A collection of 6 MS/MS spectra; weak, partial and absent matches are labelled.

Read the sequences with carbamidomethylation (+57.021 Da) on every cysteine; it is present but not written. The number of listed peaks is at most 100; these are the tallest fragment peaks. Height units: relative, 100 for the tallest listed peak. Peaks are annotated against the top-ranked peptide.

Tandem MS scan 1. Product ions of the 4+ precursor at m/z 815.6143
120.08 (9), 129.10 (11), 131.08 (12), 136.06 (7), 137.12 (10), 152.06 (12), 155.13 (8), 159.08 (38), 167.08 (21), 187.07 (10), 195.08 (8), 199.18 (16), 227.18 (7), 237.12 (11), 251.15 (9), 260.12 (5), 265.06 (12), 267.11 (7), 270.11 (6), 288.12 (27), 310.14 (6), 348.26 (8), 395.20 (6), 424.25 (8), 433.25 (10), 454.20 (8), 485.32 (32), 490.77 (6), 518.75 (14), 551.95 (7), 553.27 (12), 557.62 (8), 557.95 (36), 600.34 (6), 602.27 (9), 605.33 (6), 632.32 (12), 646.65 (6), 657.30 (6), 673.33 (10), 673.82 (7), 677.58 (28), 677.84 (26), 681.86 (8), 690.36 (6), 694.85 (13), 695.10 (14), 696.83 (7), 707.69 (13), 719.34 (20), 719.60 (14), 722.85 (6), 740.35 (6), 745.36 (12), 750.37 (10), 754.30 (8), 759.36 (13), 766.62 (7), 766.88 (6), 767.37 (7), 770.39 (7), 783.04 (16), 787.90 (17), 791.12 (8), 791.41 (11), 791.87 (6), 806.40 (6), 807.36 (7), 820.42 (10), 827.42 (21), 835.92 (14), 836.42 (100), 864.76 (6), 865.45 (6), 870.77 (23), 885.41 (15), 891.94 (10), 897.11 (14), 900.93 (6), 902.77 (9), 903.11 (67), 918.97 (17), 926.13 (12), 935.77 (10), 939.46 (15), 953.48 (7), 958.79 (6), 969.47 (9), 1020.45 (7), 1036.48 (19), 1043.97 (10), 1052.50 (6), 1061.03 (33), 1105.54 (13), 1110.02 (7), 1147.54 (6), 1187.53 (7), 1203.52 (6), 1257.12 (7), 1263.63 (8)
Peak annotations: {"155.13": "y1 +K[Label:13C(6)15N(2)]", "348.26": "y3 +GK[Label:13C(6)15N(2)]", "485.32": "y4 +H", "600.34": "y5 +D", "433.25": "y7++ +EK[Label:13C(6)15N(2)]", "490.77": "y8++ +D", "885.41": "y15++", "159.08": "b2 +TG", "288.12": "b3 +E", "137.12": "y1-H2O", "424.25": "y7-H2O++", "681.86": "y12-H3PO4++", "787.90": "y14-H3PO4++", "836.42": "y15-H3PO4++", "969.47": "y17-H3PO4++", "1257.12": "y22-H3PO4++", "270.11": "b3-H2O", "454.20": "b5-H3PO4", "632.32": "b12-H3PO4++", "696.83": "b13-H3PO4++", "745.36": "b14-H3PO4++", "900.93": "b17-H3PO4++", "131.08": "a2", "260.12": "a3", "791.12": "p-H3PO4++++", "310.14": "int. PPD"}
Ranked matches:
  TGEPS[Phospho]PPHDILHEPPDVVS[Phospho]DDEK[Label:13C(6)15N(2)]DHGK[Label:13C(6)15N(2)]K[Label:13C(6)15N(2)]: high, 99%
Elemental formula: C114[13C]18H205N31[15N]6O54P2
Protein: RalA-binding protein 1 (RALBP1, Q15311)
Order not shown by the fragments: T1-G2, P4-E13, P14-D20, E22-K23, G26-K27

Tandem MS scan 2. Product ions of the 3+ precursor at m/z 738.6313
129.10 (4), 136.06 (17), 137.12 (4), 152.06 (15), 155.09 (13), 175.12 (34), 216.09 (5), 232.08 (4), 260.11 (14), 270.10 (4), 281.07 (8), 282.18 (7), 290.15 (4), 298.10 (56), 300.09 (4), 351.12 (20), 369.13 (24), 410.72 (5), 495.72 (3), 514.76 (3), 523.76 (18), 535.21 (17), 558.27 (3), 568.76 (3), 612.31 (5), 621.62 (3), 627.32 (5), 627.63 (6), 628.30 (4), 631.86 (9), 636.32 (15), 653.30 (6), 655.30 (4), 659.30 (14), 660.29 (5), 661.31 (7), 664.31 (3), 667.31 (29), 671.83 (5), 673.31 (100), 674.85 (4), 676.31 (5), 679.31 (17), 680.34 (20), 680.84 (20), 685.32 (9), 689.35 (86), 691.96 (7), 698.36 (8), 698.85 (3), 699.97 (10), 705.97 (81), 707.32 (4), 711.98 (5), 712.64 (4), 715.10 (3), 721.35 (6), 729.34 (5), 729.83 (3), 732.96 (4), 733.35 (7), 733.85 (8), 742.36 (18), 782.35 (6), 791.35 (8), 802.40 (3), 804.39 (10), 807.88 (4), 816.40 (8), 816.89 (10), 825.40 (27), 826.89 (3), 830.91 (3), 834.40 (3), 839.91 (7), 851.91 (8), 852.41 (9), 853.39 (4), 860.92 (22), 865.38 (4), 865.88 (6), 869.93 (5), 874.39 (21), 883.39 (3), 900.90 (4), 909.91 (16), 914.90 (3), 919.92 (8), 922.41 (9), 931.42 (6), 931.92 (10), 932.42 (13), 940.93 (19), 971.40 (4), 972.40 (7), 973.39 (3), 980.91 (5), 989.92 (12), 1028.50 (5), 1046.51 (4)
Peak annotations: {"175.12": "y1 +R", "290.15": "y2 +D", "410.72": "y7++", "1046.51": "y9 +PE", "523.76": "y9++", "685.32": "y11++ +RS[Phospho]", "791.35": "y13++ +PD", "298.10": "b2 +HC", "369.13": "b3 +A", "514.76": "y9-H2O++", "558.27": "y10-H3PO4++", "636.32": "y11-H3PO4++", "676.31": "y11-H2O++", "742.36": "y13-H3PO4++", "782.35": "y13-H2O++", "874.39": "y15-H3PO4++", "909.91": "y16-H3PO4++", "989.92": "y17-H3PO4++", "351.12": "b3-H2O", "535.21": "b5-H3PO4", "971.40": "b17-H3PO4++", "270.10": "a2", "705.97": "p-H3PO4+++", "732.96": "p-NH3+++"}
Ranked matches:
  HCAPS[Phospho]PDRS[Phospho]PELSSSRDR: medium, 75%
  HCAPS[Phospho]PDRSPELSS[Phospho]SRDR: very low, 10%
  HCAPS[Phospho]PDRSPELSSS[Phospho]RDR: very low, 10%
  HCAPS[Phospho]PDRSPELS[Phospho]SSRDR: very low, 5%
Protein: RNA-binding protein 15 (RBM15, Q96T37)

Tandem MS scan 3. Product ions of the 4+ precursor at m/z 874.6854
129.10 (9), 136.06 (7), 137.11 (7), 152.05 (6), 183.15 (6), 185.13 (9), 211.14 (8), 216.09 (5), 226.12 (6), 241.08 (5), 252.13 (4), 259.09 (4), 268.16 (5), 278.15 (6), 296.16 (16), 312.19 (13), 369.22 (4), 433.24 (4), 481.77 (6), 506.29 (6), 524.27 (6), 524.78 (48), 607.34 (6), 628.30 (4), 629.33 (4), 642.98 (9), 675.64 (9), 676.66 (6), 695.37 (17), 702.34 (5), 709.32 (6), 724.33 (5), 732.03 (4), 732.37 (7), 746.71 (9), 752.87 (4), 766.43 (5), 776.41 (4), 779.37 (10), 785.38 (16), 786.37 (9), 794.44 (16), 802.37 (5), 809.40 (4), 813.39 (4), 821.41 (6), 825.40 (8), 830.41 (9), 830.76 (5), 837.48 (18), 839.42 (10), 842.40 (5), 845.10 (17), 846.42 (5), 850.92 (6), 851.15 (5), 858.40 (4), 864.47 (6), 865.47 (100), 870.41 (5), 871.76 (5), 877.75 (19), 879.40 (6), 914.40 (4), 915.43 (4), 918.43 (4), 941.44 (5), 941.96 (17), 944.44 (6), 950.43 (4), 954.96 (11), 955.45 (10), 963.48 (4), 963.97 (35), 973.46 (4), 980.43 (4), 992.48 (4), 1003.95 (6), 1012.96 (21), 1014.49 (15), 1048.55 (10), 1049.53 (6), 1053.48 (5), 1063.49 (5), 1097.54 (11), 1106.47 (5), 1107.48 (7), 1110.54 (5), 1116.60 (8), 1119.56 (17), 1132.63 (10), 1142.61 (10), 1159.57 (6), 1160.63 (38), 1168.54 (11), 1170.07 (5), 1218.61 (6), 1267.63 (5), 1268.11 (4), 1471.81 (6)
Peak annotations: {"185.13": "y1 +R[Label:13C(6)15N(4)]", "785.38": "y7", "1048.55": "y9 +PR[Label:13C(6)15N(4)]", "524.78": "y9++", "870.41": "y15++", "1012.96": "y18++ +PTS", "675.64": "y18+++", "1063.49": "y19++ +T", "709.32": "y19+++", "1168.54": "y21++ +PL", "779.37": "y21+++", "877.75": "y24+++ +PPT", "846.42": "y31++++", "695.37": "b6", "794.44": "b7 +V", "865.47": "b8 +A", "433.24": "b8++", "481.77": "b9++ +P", "1160.63": "b11 +PT", "1471.81": "b14 +PLT", "296.16": "y2-H2O", "1218.61": "y11-H3PO4", "702.34": "y13-H3PO4++", "752.87": "y14-H3PO4++", "821.41": "y15-H3PO4++", "915.43": "y17-H3PO4++", "963.97": "y18-H3PO4++", "1003.95": "y18-H2O++", "1014.49": "y19-H3PO4++", "1119.56": "y21-H3PO4++", "1170.07": "y22-H3PO4++", "1142.61": "b11-H2O", "837.48": "a8", "1132.63": "a11", "183.15": "int. PL-CO", "211.14": "int. PL", "268.16": "int. VAP", "312.19": "int. TPL", "506.29": "int. PPTPL", "607.34": "int. PPTPLT"}
Ranked matches:
  LR[Label:13C(6)15N(4)]GTQEVAPPTPLTPTSHTANTS[Phospho]PR[Label:13C(6)15N(4)]PVSGMER[Label:13C(6)15N(4)]: fairly high, 95%
Elemental formula: C125[13C]18H238N33[15N]12O51PS
Protein: Casein kinase I isoform delta (CSNK1D, P48730)
Order not shown by the fragments: R2-E6, P10-T11, P12-L13, P15-S17, H18-S23, P24-R25, P26-E31

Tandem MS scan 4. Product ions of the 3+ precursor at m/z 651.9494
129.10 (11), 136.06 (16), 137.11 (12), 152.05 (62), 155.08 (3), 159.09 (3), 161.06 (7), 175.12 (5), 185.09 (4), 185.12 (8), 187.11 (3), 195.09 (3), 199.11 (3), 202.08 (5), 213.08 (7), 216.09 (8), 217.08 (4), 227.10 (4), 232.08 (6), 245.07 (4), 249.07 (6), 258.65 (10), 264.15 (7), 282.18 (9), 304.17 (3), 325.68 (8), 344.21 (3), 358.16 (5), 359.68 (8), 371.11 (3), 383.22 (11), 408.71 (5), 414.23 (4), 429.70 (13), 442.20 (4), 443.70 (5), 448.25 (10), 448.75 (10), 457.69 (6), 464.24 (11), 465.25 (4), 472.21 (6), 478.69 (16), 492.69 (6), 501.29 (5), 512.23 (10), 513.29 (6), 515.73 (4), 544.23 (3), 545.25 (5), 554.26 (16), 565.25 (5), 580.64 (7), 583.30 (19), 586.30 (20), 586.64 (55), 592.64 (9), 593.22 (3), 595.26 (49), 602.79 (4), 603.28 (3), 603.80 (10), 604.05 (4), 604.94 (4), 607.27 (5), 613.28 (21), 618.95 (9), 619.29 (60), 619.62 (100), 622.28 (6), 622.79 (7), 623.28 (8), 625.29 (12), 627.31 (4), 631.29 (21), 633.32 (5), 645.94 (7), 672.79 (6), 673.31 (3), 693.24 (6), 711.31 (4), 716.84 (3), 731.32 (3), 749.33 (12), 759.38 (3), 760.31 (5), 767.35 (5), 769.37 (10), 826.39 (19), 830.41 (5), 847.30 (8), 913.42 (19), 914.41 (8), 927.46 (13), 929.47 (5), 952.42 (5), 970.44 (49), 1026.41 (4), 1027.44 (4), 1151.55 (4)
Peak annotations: {"185.12": "y1 +R[Label:13C(6)15N(4)]", "282.18": "y2 +P", "383.22": "y3 +T", "583.30": "y5 +AE", "769.37": "y6 +W", "826.39": "y7 +G", "913.42": "y8 +S", "970.44": "y9 +G", "554.26": "y10++ +H", "631.29": "y12++ +PG", "199.11": "b3++ +TER[Label:13C(6)15N(4)]", "512.23": "b4 +D", "693.24": "b5 +T[Phospho]", "847.30": "b7 +PG", "492.69": "b8++ +H", "593.22": "b11++ +GSG", "952.42": "y9-H2O", "545.25": "y10-H2O++", "622.28": "y12-H2O++", "622.79": "y12-NH3++", "213.08": "b2-H2O", "595.26": "b5-H3PO4", "749.33": "b7-H3PO4", "443.70": "b8-H3PO4++", "472.21": "b9-H3PO4++", "515.73": "b10-H3PO4++", "544.23": "b11-H3PO4++", "672.79": "b13-H3PO4++", "619.29": "p-H3PO4+++", "645.94": "p-H2O+++", "202.08": "int. GSG", "159.09": "imm(W)", "619.62": "p-H3PO4+++ isotope", "623.28": "y12-NH3++ isotope"}
Ranked matches:
  TER[Label:13C(6)15N(4)]DT[Phospho]PGHGSGWAETPR[Label:13C(6)15N(4)]: fairly high, 90%
  T[Phospho]ER[Label:13C(6)15N(4)]DTPGHGSGWAETPR[Label:13C(6)15N(4)]: very low, 10%
Elemental formula: C65[13C]12H117N18[15N]8O31P
Protein: Splicing factor 3B subunit 1 (SF3B1, O75533)
Order not shown by the fragments: T1-R3, P6-G7, A13-E14

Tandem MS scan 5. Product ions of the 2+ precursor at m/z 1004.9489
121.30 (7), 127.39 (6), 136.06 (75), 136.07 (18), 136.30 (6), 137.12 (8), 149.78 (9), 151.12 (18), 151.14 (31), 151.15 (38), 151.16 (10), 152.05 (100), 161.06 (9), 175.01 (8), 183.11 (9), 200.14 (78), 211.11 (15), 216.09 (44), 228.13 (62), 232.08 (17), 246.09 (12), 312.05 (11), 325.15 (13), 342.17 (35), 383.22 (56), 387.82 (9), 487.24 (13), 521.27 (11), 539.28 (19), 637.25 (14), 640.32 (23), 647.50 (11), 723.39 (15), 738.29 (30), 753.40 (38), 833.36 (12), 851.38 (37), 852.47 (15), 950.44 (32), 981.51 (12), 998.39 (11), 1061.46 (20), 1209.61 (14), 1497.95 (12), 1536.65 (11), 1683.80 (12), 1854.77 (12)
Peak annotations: {"383.22": "y3 +PTR[Label:13C(6)15N(4)]", "637.25": "y5 +SS[Phospho]", "738.29": "y6 +T", "851.38": "y7 +L", "950.44": "y8 +V", "1536.65": "y13", "228.13": "b2 +NI", "342.17": "b3 +N", "539.28": "y5-H3PO4", "640.32": "y6-H3PO4", "753.40": "y7-H3PO4", "833.36": "y7-H2O", "852.47": "y8-H3PO4", "981.51": "y9-H3PO4", "1061.46": "y9-H2O", "1209.61": "y11-H3PO4", "211.11": "b2-NH3", "325.15": "b3-NH3", "200.14": "a2", "246.09": "int. NM"}
Ranked matches:
  NINMDNDLEVLTSS[Phospho]PTR[Label:13C(6)15N(4)]: fairly high, 90%
  NINMDNDLEVLTS[Phospho]SPTR[Label:13C(6)15N(4)]: very low, 10%
Elemental formula: C72[13C]6H132N19[15N]4O34PS
Protein: Ubiquitin carboxyl-terminal hydrolase 16 (USP16, Q9Y5T5)
Order not shown by the fragments: N1-I2, D5-E9, S13-S14, P15-R17

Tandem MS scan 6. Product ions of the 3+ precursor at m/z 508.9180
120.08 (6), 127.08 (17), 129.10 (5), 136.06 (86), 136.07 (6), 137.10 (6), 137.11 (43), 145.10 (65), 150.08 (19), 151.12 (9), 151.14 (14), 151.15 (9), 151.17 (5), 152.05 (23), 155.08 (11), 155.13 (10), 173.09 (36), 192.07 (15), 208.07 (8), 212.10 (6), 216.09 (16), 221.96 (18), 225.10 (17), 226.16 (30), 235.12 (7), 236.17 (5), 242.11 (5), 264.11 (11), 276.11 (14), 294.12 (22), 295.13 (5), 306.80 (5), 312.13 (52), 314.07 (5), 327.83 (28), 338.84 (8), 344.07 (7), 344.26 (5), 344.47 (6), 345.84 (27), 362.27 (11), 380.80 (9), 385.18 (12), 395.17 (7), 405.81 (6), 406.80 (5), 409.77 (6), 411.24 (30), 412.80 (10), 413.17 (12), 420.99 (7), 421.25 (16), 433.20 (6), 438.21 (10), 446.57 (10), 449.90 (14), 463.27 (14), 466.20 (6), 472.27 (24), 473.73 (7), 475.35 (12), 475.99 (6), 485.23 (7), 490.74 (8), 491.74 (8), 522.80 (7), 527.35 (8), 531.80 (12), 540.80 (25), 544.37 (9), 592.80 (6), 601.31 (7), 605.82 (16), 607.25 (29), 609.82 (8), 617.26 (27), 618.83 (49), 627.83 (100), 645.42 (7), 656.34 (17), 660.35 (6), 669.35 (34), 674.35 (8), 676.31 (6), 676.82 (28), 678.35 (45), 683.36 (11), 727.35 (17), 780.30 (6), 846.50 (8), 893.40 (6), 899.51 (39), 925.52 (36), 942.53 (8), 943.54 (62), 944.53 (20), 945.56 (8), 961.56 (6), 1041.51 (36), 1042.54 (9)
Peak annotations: {"155.13": "y1 +K[Label:13C(6)15N(2)]", "226.16": "y2 +A", "362.27": "y3 +K[Label:13C(6)15N(2)]", "475.35": "y4 +L", "1041.51": "y9", "676.82": "y12++ +SSH", "727.35": "y13++ +T", "485.23": "y13+++", "173.09": "b2 +AT", "137.11": "y1-H2O", "344.26": "y3-H2O", "544.37": "y5-H3PO4", "645.42": "y6-H3PO4", "846.50": "y8-H3PO4", "943.54": "y9-H3PO4", "472.27": "y9-H3PO4++", "540.80": "y10-H3PO4++", "627.83": "y12-H3PO4++", "678.35": "y13-H3PO4++", "155.08": "b2-H2O", "242.11": "b3-H2O", "466.20": "b5-H2O", "601.31": "b12-H3PO4++", "145.10": "a2", "294.12": "int. SSH-H2O", "312.13": "int. SSH", "413.17": "int. TSSH", "944.53": "y9-H3PO4 isotope"}
Ranked matches:
  ATSSHPNSTS[Phospho]LK[Label:13C(6)15N(2)]AK[Label:13C(6)15N(2)]: medium, 65%
  ATSSHPNS[Phospho]TSLK[Label:13C(6)15N(2)]AK[Label:13C(6)15N(2)]: very low, 20%
  ATSSHPNST[Phospho]SLK[Label:13C(6)15N(2)]AK[Label:13C(6)15N(2)]: very low, 15%
Protein: E3 ubiquitin/ISG15 ligase TRIM25 (TRIM25, Q14258)

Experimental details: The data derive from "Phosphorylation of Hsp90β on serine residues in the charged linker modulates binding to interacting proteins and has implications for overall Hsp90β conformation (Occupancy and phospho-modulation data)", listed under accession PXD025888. Organism: Homo sapiens. Analysis was carried out on Orbitrap Fusion.